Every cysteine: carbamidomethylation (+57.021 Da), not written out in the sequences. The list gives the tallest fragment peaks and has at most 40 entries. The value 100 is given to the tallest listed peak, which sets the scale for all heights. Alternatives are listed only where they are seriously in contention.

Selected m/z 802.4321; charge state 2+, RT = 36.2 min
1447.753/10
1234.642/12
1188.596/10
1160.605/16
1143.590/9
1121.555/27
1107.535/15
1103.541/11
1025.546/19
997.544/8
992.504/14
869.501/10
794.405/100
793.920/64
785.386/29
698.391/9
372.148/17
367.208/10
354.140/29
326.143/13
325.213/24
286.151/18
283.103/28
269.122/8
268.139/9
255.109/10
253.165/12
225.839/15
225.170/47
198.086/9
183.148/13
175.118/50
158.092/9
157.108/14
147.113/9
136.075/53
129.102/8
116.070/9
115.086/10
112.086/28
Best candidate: RINLGGSQAAGYLQR, 90%
Molecular formula: C68H114N24O21
Error: -5.9 ppm
Cleavages seen: 6 of 14
Organism: Homo sapiens
Observed mass: 1602.850 Da
Matched peaks: Imm-R-NH3 (112.086), Imm-Y (136.075), y1-H2O (157.108), y1-NH3 (158.092), y1 (175.118), b2-NH3 (253.165), y2-NH3 (286.151), b3-NH3 (367.208), b7 (698.391), precursor-NH3^2+ (793.920), a11 (997.544), b11 (1025.546), y11 (1107.535), a12 (1160.605), b12 (1188.596), y14 (1447.753)

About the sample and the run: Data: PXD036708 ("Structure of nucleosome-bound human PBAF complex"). The specimen is from Homo sapiens. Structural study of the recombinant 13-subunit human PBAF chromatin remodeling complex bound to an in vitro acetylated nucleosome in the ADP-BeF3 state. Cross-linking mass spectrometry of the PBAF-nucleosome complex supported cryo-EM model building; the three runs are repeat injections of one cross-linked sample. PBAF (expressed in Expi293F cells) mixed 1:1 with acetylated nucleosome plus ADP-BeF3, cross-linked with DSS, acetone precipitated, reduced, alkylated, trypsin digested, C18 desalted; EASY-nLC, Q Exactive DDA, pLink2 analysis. The sample: strain: Expi293F; material: purified recombinant PBAF complex bound to acetylated nucleosome; treatment: DSS cross-linking with ADP-BeF3. Enzyme used for proteolysis: trypsin. Instrument = Q Exactive; fragmentation = HCD.